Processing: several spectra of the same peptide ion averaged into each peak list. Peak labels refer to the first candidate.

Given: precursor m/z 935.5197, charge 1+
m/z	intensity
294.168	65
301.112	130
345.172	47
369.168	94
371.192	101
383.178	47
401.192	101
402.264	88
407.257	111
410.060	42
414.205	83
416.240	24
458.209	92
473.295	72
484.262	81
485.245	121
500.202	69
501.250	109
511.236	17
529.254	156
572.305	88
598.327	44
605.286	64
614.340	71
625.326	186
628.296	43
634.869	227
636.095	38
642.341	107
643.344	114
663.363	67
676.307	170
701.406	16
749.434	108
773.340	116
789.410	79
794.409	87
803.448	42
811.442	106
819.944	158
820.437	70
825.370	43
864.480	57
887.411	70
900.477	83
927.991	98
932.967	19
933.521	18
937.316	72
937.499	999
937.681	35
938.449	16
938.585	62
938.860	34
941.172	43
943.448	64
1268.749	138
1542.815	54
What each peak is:
y2 294.168
b4-H2O 383.178
b4 401.192
y3 407.257
b5 458.209
a6 501.250
b6-H2O 511.236
b6 529.254
a7 614.340
b7 642.341
y7 749.434
b8 789.410
y8 864.480
Candidate: ADLTGAIFK
Confidence in the match: 99%
PTMs: none
Order not shown by the fragments: L3-T4

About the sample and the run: Source organism: Zea mays. Fragmentation type: CID.